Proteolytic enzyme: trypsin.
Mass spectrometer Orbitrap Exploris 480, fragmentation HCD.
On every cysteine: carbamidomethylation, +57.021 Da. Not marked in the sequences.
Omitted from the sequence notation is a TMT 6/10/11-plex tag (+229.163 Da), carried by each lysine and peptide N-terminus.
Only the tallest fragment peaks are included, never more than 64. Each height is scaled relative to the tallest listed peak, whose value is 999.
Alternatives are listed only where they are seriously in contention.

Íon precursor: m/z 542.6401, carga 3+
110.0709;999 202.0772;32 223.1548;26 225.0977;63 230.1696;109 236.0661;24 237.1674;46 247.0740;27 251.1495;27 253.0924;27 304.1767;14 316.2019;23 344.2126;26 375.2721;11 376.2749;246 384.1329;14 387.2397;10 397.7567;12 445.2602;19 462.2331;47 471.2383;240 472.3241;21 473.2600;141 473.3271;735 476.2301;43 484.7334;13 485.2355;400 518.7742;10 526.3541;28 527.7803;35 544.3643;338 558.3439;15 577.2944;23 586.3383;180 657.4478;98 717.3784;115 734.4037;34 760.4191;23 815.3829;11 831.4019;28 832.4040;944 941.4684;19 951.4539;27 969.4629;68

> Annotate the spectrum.
376.2749: y1; 473.3271: y2; 237.1674: y2(2+); 544.3643: y3; 657.4478: y4; 397.7567: y5(2+); 344.2126: b1; 586.3383: b3; 717.3784: b4; 832.4040: b5; 969.4629: b6; 485.2355: b6(2+); 577.2944: b8(2+); 526.3541: y3-18; 815.3829: b5-17; 951.4539: b6-18; 476.2301: b6-18(2+); 445.2602: a2; 558.3439: a3; 941.4684: a6; 223.1548: int(HL-28); 225.0977: int(DH-28); 247.0740: int(MD); 251.1495: int(HL); 253.0924: int(DH); 384.1329: int(MDH); 110.0709: H immonium; 230.1696: intact tag

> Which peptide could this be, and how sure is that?
NEIMDHLAPK
Match probability: 0.99
Next best: none in contention

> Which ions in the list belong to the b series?
b1, b3, b4, b5, b6 and b8.